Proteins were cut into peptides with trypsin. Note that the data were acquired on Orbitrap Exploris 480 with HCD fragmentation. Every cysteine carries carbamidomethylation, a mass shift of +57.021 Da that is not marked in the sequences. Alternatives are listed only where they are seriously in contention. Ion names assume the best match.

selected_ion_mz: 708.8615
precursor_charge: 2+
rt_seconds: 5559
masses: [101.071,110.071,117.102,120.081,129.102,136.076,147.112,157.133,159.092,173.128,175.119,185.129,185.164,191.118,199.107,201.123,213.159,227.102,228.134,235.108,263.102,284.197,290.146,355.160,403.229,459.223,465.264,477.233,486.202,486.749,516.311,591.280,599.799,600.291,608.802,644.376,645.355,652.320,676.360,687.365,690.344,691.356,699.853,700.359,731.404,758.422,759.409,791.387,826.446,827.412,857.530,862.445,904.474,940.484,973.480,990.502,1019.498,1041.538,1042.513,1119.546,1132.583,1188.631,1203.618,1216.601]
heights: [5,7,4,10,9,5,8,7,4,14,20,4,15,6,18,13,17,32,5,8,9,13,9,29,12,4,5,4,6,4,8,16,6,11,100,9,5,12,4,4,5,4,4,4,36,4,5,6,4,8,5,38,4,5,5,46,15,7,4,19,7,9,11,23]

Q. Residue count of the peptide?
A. Peptide length = 12 residues.

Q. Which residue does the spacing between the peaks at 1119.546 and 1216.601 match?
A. Gap 97.055: proline (P), residue mass 97.053.

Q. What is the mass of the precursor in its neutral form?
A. 1415.708 Da, which is the difference m/z − 1.00728 multiplied by 2.

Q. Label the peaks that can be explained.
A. {"y1 +R": 175.119, "y2 +D": 290.146, "y3 +L": 403.229, "y4 +I": 516.311, "y5 +Q": 644.376, "y6 +S": 731.404, "y7 +M": 862.445, "y8 +Q": 990.502, "y9 +E": 1119.546, "y10 +P": 1216.601, "y10++": 608.802, "y11++ +S": 652.320, "b2 +LS": 201.123, "y8-NH3": 973.480, "y8-H2O++": 486.749, "y10-H2O++": 599.799, "y10-NH3++": 600.291, "a2": 173.128, "prec-H2O++": 699.853, "int(PE-CO)": 199.107, "int(PE)": 227.102, "int(PEQ)": 355.160, "int(PEQM)": 486.202, "Imm-Q": 101.071, "prec-H2O++ isotope": 700.359}

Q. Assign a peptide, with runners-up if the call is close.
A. LSPEQMSQILDR, very high

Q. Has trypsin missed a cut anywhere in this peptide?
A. There are none.

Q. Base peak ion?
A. Identity of m/z 608.802: y10++ - the last 10 residues (PEQMSQILDR), charge 2+.

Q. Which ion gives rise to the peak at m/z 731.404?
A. m/z 731.404 is assigned as y6, that is, the last 6 residues (SQILDR), charge 1+.

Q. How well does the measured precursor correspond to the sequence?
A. Using the theoretical m/z of 708.8612, one obtains an error of +0.4 ppm.